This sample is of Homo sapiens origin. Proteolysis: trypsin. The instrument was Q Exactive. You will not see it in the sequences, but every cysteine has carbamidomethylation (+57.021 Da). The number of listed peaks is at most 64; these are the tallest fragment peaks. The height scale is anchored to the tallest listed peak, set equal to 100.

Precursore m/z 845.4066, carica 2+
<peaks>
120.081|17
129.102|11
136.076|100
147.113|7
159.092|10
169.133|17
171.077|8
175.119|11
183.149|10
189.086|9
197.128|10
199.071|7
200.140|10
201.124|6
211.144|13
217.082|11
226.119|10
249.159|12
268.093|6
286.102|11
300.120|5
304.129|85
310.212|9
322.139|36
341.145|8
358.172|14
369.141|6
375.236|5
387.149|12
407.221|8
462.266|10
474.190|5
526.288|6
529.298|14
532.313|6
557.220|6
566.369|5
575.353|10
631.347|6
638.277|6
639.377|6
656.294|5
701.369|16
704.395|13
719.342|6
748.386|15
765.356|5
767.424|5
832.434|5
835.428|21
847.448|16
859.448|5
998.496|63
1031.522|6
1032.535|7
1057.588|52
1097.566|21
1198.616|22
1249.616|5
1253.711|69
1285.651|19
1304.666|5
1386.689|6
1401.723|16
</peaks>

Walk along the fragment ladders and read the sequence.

For precursor m/z 845.4066 and charge 2+: neutral mass 1688.799 Da.

We read the y series from the C-terminus, starting from water plus a proton (19.018):
y1 175.119: +156.101 = R
y3 375.236: +200.117 = maybe L/I + S, or T + V; order not shown
y4 462.266: +87.030 = S
y5 575.353: +113.087 = L/I
y6 704.395: +129.042 = E
y7 835.428: +131.033 = M
y8 998.496: +163.068 = Y
y9 1097.566: +99.070 = V
y10 1198.616: +101.050 = T
y11 1285.651: +87.035 = S
y12 1386.689: +101.038 = T
The gap from the last y ion to the whole peptide (MH+) is 303.12, which corresponds to maybe M(+15.99) + R; order not shown

That gives <303.12>TSTVYMELS<200.117>R; these steps do not settle the rest. Mass does not tell L from I, so L stands for either.

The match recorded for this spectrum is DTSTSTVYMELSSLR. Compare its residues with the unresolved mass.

Gap 303.12 -> DTS (303.107)
Gap 200.117 -> SL (200.116)
Its calculated mass is 1688.793 Da, and the precursor gives 1688.799.

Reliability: 99%
Assignments:
- 136.076: immonium Y
- 998.496: y8
- 1198.616: y10
- 1097.566: y9
- 835.428: y7
- 1285.651: y11
- 704.395: y6
- 387.149: b4-H2O
- 175.119: y1
- 286.102: b3-H2O
- 217.082: b2
- 575.353: y5
- 462.266: y4
- 189.086: a2
- 199.071: b2-H2O
- 1386.689: y12
- 375.236: y3
- 474.190: b5-H2O